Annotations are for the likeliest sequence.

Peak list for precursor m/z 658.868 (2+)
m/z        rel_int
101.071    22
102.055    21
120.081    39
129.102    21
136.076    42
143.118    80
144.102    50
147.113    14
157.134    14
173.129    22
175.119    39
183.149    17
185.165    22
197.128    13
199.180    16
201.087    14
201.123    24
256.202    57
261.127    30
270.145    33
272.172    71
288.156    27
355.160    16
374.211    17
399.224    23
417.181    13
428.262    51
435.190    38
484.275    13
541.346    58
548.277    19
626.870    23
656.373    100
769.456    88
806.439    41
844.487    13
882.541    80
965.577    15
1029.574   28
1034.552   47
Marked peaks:
656.373 y6
769.456 y7
882.541 y8
272.172 y2
541.346 y5
428.262 y4
175.119 y1
435.190 b4
270.145 b3-H2O
261.127 internal-LM(+15.99)
1029.574 y9
288.156 b3
201.123 internal-SL
626.870 prec-CH4SO(2+)
399.224 internal-IDIG
173.129 internal-SL-CO
548.277 b5
374.211 internal-LM(+15.99)L
965.577 y9-CH4SO
197.128 internal-VP
417.181 b4-H2O
484.275 b5-CH4SO
Best match: SSLM(+15.99)LIDIGVPR
Chance of being right: 0.99
Other possibilities: none found
Modifications: oxidation on M4; Elemental formula: C57H101N15O18S; Monoisotopic mass: 1315.7170 Da; Precursor neutral mass: 1315.721 Da; Order not fixed by the main ion series: S1-L3, G9-V10

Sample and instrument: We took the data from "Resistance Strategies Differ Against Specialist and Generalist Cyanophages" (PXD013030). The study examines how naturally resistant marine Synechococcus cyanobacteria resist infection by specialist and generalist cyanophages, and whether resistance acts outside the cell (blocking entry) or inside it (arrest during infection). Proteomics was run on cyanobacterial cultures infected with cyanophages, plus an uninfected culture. Sample conditions: organism: Synechococcus; treatment: cyanophage infection. Digestion of the proteins employed trypsin. Instrument used: Q Exactive. Fragmentation used: HCD.